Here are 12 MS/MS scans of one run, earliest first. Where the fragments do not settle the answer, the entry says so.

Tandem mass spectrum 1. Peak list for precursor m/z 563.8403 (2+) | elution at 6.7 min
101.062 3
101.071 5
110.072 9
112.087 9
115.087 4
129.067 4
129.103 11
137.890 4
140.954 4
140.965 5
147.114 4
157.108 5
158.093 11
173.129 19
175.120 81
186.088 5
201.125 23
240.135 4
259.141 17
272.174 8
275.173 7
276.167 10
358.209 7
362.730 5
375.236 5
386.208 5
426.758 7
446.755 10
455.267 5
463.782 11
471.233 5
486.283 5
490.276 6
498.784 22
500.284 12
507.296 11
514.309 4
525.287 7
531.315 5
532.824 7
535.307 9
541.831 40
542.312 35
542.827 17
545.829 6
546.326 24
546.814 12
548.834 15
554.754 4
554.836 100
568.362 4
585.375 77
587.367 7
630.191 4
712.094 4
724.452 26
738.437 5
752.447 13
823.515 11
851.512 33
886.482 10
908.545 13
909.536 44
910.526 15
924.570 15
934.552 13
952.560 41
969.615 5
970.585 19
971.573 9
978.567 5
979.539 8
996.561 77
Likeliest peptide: ISGQRPIVTR (near certain, 99%)
Precursor mass error: +3.7 ppm
From protein: Large ribosomal subunit protein uL5 (rplE, A0A8S0VVW0)
Residues: 60-69
Peak assignments: 101.071 -> imm Q, 112.087 -> imm R-NH3, 157.108 -> y1-H2O, 158.093 -> y1-NH3, 173.129 -> a2, 175.120 -> y1, 186.088 -> int(GQ), 201.125 -> b2, 240.135 -> b3-H2O, 259.141 -> y2-NH3, 276.167 -> y2, 358.209 -> y3-NH3, 362.730 -> y6-NH3++, 375.236 -> y3, 386.208 -> b4, 426.758 -> y7-NH3++, 455.267 -> y8-NH3++, 463.782 -> y8++, 498.784 -> y9-NH3++, 507.296 -> y9++, 514.309 -> a5, 525.287 -> b5-NH3, 542.312 -> b5, 554.836 -> precursor-H2O++, 585.375 -> y5, 724.452 -> y6-NH3, 752.447 -> b7, 823.515 -> a8, 851.512 -> b8, 908.545 -> y8-H2O, 909.536 -> y8-NH3, 924.570 -> a9, 934.552 -> b9-H2O, 952.560 -> b9, 996.561 -> y9-NH3

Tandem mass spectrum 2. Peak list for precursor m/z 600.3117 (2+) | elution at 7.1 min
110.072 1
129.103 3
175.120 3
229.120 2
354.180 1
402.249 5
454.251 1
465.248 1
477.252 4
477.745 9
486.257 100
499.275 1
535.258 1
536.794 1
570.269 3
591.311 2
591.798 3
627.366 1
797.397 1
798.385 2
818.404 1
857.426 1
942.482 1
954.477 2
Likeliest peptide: LDPSRNDNLR (likely, 80%)
Peak assignments: 175.120 -> y1, 229.120 -> b2, 402.249 -> y3, 477.252 -> y8-H2O++, 477.745 -> y8-NH3++, 486.257 -> y8++, 535.258 -> y9-NH3++, 570.269 -> int(PSRND), 591.311 -> precursor-H2O++, 591.798 -> precursor-NH3++, 798.385 -> b7, 857.426 -> y7-NH3, 954.477 -> y8-NH3

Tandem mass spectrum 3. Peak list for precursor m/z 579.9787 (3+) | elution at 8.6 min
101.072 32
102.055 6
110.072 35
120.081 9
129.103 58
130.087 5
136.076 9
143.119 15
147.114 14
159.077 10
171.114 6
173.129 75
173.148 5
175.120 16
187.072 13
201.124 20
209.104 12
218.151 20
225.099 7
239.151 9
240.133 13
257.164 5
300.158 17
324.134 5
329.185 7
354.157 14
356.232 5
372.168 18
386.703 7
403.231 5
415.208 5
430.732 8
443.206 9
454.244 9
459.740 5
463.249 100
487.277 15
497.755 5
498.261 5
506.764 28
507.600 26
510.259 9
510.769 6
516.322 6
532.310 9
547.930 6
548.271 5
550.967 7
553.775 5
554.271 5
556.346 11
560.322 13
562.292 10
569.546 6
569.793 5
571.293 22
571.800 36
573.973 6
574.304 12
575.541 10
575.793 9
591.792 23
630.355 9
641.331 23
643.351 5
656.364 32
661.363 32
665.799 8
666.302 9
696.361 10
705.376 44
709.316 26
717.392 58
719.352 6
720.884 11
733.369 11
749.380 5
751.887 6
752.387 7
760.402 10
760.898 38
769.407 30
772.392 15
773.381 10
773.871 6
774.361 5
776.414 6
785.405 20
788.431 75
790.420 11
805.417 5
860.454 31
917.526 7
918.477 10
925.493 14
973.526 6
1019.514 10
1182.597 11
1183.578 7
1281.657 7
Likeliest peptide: SLQKVYTEQTGREAK (near certain, 99%)
Precursor mass error: +4.9 ppm
From protein: Beta-Ala-Xaa dipeptidase (DEACI_2857, A0A8S0WPU6)
Residues: 387-401
Peak assignments: 101.072 -> imm Q, 102.055 -> imm E, 129.103 -> y1-H2O, 130.087 -> y1-NH3, 136.076 -> imm Y, 147.114 -> y1, 173.129 -> a2, 201.124 -> b2, 218.151 -> y2, 329.185 -> b3, 356.232 -> int(QKV), 386.703 -> y7-NH3++, 459.740 -> y8++, 510.259 -> y9++, 550.967 -> y14+++, 556.346 -> b5, 560.322 -> y5, 573.973 -> precursor-H2O+++, 574.304 -> precursor-NH3+++, 591.792 -> y10++, 641.331 -> y11++, 643.351 -> y6-H2O, 661.363 -> y6, 696.361 -> b12++, 705.376 -> y12++, 751.887 -> b13-H2O++, 752.387 -> b13-NH3++, 760.402 -> y13-H2O++, 760.898 -> b13++, 769.407 -> y13++, 772.392 -> y7-NH3, 918.477 -> y8, 1019.514 -> y9, 1182.597 -> y10, 1281.657 -> y11
Looks chimeric with: FSHASNIVER, 2+, precursor 580.30. Ions: 175.120 -> y1, 372.168 -> b3, 403.231 -> y3, 443.206 -> b4, 717.392 -> y6, 788.431 -> y7, 925.493 -> y8

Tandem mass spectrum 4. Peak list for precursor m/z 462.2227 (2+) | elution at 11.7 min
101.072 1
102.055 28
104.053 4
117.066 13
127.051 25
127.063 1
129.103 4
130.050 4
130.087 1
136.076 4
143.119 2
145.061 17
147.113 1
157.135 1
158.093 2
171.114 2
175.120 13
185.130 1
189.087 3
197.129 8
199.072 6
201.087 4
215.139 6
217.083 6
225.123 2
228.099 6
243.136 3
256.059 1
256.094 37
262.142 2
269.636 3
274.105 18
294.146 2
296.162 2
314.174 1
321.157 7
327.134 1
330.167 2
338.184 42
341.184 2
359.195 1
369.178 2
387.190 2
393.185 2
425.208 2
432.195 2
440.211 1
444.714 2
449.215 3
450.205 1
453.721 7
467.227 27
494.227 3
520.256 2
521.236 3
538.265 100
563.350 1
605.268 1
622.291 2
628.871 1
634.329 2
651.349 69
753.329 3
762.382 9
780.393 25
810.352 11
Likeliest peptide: LGMQTMDK (very likely, 90%)
Precursor mass error: +6.1 ppm
From protein: Twitching mobility protein (DEACI_1537, A0A8S0WP09)
Residues: 313-320
Peak assignments: 101.072 -> imm Q, 104.053 -> imm M, 129.103 -> y1-H2O, 130.087 -> y1-NH3, 143.119 -> a2, 147.113 -> y1, 171.114 -> b2, 262.142 -> y2, 393.185 -> y3, 494.227 -> y4, 605.268 -> y5-NH3, 622.291 -> y5, 753.329 -> y6, 810.352 -> y7

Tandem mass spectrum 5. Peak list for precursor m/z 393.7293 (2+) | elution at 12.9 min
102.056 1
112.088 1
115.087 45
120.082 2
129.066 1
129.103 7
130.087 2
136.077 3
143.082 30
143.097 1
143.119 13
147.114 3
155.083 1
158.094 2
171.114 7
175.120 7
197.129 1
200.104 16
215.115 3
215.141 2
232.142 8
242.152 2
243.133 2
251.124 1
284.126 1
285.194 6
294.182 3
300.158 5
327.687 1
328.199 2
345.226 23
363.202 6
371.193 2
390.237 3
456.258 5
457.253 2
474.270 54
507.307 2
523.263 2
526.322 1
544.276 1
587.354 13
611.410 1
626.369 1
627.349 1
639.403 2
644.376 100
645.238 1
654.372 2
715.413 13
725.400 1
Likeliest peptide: AAGLEIGR (near certain, 99%)
Precursor mass error: +5.7 ppm
From protein: Coenzyme A disulfide reductase (DEACI_2816, A0A8S0Y3U5)
Residues: 256-263
Peak assignments: 102.056 -> imm E, 112.088 -> imm R-NH3, 115.087 -> a2, 129.066 -> int(AG), 143.082 -> b2, 143.119 -> int(GL-CO), 158.094 -> y1-NH3, 171.114 -> int(GL), 175.120 -> y1, 200.104 -> b3, 215.115 -> y2-NH3, 215.141 -> int(LE-CO), 232.142 -> y2, 242.152 -> int(AGL), 243.133 -> int(LE), 294.182 -> y5++, 300.158 -> int(GLE), 328.199 -> y3-NH3, 345.226 -> y3, 371.193 -> int(AGLE), 456.258 -> y4-H2O, 474.270 -> y4, 587.354 -> y5, 626.369 -> y6-H2O, 627.349 -> y6-NH3, 644.376 -> y6, 715.413 -> y7

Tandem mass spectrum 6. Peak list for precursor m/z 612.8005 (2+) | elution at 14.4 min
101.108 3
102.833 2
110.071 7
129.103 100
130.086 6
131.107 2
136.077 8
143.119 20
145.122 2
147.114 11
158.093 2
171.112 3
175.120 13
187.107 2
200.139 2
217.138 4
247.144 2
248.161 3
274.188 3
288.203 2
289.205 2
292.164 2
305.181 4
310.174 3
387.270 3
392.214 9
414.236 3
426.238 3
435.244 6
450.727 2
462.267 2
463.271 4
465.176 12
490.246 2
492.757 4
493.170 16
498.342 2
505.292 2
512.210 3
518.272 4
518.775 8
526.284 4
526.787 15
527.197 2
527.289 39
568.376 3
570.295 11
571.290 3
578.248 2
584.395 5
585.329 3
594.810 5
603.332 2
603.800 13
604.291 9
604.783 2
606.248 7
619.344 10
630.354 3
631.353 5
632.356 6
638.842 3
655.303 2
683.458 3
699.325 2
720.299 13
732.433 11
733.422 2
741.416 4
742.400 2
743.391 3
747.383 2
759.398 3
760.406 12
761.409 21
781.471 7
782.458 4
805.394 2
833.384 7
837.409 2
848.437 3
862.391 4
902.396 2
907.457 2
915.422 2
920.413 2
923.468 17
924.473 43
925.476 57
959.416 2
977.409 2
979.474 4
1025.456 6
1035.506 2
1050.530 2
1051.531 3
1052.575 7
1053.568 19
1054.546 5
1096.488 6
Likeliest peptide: KAYYEPYYK (very likely, 90%)
Precursor mass error: +0.1 ppm
From protein: Penicillin binding protein transpeptidase domain (DEACI_0057, A0A8S0Y1E3)
Residues: 464-472
Peak assignments: 101.108 -> a1, 129.103 -> y1-H2O, 130.086 -> y1-NH3, 136.077 -> imm Y, 147.114 -> y1, 200.139 -> b2, 292.164 -> y2-H2O, 310.174 -> y2, 570.295 -> y4, 603.800 -> precursor-H2O++, 604.291 -> precursor-NH3++, 655.303 -> b5, 699.325 -> y5, 862.391 -> y6, 915.422 -> b7, 1025.456 -> y7, 1096.488 -> y8

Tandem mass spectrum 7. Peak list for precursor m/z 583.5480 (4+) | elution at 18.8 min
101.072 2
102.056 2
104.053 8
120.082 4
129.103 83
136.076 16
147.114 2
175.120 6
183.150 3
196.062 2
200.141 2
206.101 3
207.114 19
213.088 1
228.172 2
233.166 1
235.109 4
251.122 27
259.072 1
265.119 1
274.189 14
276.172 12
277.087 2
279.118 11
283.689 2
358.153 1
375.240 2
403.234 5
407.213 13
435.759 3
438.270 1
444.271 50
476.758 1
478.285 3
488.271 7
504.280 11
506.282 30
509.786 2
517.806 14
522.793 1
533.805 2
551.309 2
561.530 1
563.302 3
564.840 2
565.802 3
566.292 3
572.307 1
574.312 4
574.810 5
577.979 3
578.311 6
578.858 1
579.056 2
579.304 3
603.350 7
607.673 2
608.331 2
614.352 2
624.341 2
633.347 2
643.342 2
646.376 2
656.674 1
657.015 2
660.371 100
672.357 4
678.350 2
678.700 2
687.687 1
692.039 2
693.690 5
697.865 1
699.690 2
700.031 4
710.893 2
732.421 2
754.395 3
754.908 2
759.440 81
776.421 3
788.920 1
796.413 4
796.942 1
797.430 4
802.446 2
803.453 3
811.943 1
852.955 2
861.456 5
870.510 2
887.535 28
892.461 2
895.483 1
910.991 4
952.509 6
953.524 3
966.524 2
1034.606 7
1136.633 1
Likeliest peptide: AYEM(+15.99)VEEAKQALGVDDKKYK (very likely, 90%)
Precursor mass error: +7.1 ppm
From protein: CRISPR type III-B/RAMP module-associated protein Cmr5 (DEACI_0429, A0A8S0WHN3)
Residues: 20-39
Peak assignments: 101.072 -> imm Q, 102.056 -> imm E, 104.053 -> imm M, 129.103 -> y1-H2O, 136.076 -> imm Y, 147.114 -> y1, 207.114 -> a2, 235.109 -> b2, 283.689 -> y4++, 438.270 -> y3, 476.758 -> y8++, 607.673 -> y16+++, 624.341 -> y11-NH3++, 656.674 -> y17+++, 657.015 -> y17+++ M+1, 699.690 -> y18+++, 732.421 -> y13++, 796.413 -> y6, 796.942 -> y14++, 852.955 -> y15-NH3++, 861.456 -> y15++, 895.483 -> y7, 910.991 -> y16++, 952.509 -> y8, 1136.633 -> y10
Looks chimeric with: MFKVGVTEVR, 2+, precursor 583.33. Ions: 175.120 -> y1, 274.189 -> y2, 279.118 -> b2, 407.213 -> b3, 504.280 -> y4, 506.282 -> b4, 563.302 -> b5, 603.350 -> y5, 660.371 -> y6, 759.440 -> y7, 887.535 -> y8, 892.461 -> b8, 1034.606 -> y9

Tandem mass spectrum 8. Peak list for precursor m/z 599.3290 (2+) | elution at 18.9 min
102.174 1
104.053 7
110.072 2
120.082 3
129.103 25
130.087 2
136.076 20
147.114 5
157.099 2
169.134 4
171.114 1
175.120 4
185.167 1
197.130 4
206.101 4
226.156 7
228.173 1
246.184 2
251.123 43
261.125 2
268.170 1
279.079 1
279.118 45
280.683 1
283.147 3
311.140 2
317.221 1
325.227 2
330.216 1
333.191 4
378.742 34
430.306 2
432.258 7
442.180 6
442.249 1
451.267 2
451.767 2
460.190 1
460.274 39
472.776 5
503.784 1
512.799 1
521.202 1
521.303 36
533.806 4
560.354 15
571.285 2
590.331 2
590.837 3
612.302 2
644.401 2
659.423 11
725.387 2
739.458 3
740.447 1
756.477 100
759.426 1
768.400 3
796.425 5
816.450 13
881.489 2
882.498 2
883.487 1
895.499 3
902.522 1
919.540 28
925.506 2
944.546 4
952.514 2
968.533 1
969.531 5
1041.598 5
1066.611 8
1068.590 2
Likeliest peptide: MFYPVKVGTR (near certain, 99%)
Precursor mass error: +4.9 ppm
From protein: DNA-directed RNA polymerase subunit beta (rpoB, A0A8S0VVU2)
Residues: 1-10
Peak assignments: 104.053 -> imm M, 120.082 -> imm F, 129.103 -> int(VG-CO), 136.076 -> imm Y, 157.099 -> int(VG), 169.134 -> int(PV-CO), 175.120 -> y1, 197.130 -> int(PV), 228.173 -> int(VK), 251.123 -> a2, 261.125 -> int(YP), 279.118 -> b2, 280.683 -> y5++, 283.147 -> int(FY-CO), 311.140 -> int(FY), 325.227 -> int(PVK), 330.216 -> y6++, 333.191 -> y3, 378.742 -> y7++, 432.258 -> y4, 442.180 -> b3, 451.267 -> y8-H2O++, 451.767 -> y8-H2O++ M+1, 460.274 -> y8++, 533.806 -> y9++, 560.354 -> y5, 659.423 -> y6, 756.477 -> y7, 902.522 -> y8-NH3, 919.540 -> y8, 1066.611 -> y9

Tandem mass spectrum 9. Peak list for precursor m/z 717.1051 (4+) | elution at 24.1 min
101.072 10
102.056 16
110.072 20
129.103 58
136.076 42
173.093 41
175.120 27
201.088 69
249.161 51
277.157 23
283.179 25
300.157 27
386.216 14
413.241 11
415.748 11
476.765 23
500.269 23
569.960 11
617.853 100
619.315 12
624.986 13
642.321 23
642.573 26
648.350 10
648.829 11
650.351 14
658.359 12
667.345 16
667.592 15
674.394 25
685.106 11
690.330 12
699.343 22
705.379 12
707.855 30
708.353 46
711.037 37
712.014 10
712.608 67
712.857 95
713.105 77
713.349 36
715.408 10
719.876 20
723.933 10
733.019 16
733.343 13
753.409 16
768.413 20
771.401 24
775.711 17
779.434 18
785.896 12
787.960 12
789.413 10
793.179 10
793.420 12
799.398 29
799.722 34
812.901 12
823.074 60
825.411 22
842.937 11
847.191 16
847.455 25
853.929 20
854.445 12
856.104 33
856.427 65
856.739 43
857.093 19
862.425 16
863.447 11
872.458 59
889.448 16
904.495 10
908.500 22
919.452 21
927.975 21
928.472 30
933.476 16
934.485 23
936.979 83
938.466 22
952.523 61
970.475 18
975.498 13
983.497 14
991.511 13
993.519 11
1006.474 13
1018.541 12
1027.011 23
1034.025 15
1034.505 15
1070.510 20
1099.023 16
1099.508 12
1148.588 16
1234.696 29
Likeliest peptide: EAVVAAKEETMHMHNEVEKEIRER (near certain, 99%)
Precursor mass error: +0.1 ppm
From protein: Ribonuclease Y (rny, A0A8S0WH74)
Residues: 60-83
Peak assignments: 102.056 -> a1, 110.072 -> imm H, 173.093 -> a2, 175.120 -> y1, 201.088 -> b2, 300.157 -> b3, 415.748 -> y6++, 642.321 -> y21++++, 642.573 -> y21++++ M+1, 648.829 -> b12++, 712.608 -> precursor-H2O++++, 712.857 -> precursor-NH3++++, 713.105 -> precursor-NH3++++ M+1, 719.876 -> y11++, 733.019 -> y17+++, 775.711 -> y18+++, 799.398 -> y19+++, 823.074 -> y20+++, 853.929 -> y13++, 856.104 -> y21+++, 919.452 -> y14++, 1034.505 -> y16++, 1099.023 -> y17++

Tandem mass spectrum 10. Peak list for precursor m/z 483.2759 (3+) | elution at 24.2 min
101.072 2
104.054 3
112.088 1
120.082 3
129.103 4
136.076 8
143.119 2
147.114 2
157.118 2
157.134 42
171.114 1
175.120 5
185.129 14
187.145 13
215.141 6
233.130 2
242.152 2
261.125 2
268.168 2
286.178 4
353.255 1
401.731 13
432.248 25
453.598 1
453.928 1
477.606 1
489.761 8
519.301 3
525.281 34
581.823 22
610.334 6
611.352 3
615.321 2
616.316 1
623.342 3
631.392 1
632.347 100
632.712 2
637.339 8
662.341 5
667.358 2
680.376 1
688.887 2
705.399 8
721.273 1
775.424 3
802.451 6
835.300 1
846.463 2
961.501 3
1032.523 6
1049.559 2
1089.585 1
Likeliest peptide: AITLADAIYRGQR (near certain, 99%)
Precursor mass error: +8.0 ppm
From protein: Dihydropteroate synthase (DEACI_0549, A0A8S0Y1S9)
Residues: 385-397
Peak assignments: 101.072 -> imm Q, 112.088 -> imm R-NH3, 136.076 -> imm Y, 157.134 -> a2, 175.120 -> y1, 185.129 -> b2, 187.145 -> int(IT-CO), 215.141 -> int(IT), 268.168 -> b3-H2O, 286.178 -> b3, 432.248 -> y7++, 489.761 -> y8++, 525.281 -> y9++, 581.823 -> y10++, 623.342 -> y11-H2O++, 632.347 -> y11++, 662.341 -> y5-NH3, 680.376 -> y12-NH3++, 688.887 -> y12++, 775.424 -> y6-NH3, 846.463 -> y7-NH3, 1032.523 -> y9-NH3, 1049.559 -> y9

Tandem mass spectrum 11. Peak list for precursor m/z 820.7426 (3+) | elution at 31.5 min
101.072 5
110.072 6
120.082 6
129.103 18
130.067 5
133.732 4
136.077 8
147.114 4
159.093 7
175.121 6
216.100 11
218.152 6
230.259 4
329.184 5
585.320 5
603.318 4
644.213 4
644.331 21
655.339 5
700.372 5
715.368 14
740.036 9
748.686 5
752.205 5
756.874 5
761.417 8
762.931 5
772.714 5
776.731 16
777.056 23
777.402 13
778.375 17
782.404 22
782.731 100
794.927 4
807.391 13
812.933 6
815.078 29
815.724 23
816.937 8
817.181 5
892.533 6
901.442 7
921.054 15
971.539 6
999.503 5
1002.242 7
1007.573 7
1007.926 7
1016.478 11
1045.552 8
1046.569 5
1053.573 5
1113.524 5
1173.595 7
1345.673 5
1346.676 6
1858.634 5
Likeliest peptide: VDLVAREVYGADGVDWAPEAEAK (very likely, 90%)
Precursor mass error: +3.7 ppm
From protein: Formate--tetrahydrofolate ligase (fhs, A0A8S0VVP6)
Residues: 476-498
Peak assignments: 129.103 -> y1-H2O, 136.077 -> imm Y, 147.114 -> y1, 159.093 -> imm W, 218.152 -> y2, 329.184 -> y3-H2O, 644.331 -> y6, 715.368 -> y7, 815.078 -> precursor-NH3+++, 901.442 -> y8, 1016.478 -> y9, 1113.524 -> b21-NH3++

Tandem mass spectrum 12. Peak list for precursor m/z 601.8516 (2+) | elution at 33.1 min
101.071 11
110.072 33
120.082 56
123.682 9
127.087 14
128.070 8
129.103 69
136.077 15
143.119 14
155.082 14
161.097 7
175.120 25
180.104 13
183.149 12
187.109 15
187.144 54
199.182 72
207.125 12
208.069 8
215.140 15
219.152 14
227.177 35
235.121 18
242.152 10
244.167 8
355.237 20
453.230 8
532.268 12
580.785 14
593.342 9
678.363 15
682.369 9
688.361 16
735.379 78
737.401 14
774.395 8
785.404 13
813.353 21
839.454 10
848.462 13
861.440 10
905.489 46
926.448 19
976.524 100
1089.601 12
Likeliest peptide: ILAGLGGFDRLA (near certain, 99%)
Precursor mass error: +5.6 ppm
From protein: Lytic transglycosylase catalytic (DEACI_0242, A0A8S0X709)
Residues: 207-218
Peak assignments: 120.082 -> imm F, 199.182 -> a2, 227.177 -> b2, 242.152 -> int(LAG), 355.237 -> b4, 593.342 -> precursor-NH3++, 678.363 -> y6, 735.379 -> y7, 848.462 -> y8, 905.489 -> y9, 976.524 -> y10, 1089.601 -> y11

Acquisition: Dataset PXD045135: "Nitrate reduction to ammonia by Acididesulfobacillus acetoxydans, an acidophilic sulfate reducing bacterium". Sampled organism(s): Acididesulfobacillus acetoxydans. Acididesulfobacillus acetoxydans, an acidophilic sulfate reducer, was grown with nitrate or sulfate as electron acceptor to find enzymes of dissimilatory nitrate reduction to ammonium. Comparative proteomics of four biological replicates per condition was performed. The sample: strain: DSM 29876; material: cells; medium: anoxic basal medium with glycerol and yeast extract; time: mid-exponential phase; treatment: sulfate as electron acceptor (20 mM sulfate). The peptides come from proteins digested with trypsin. Acquired on Orbitrap Exploris 480 with HCD.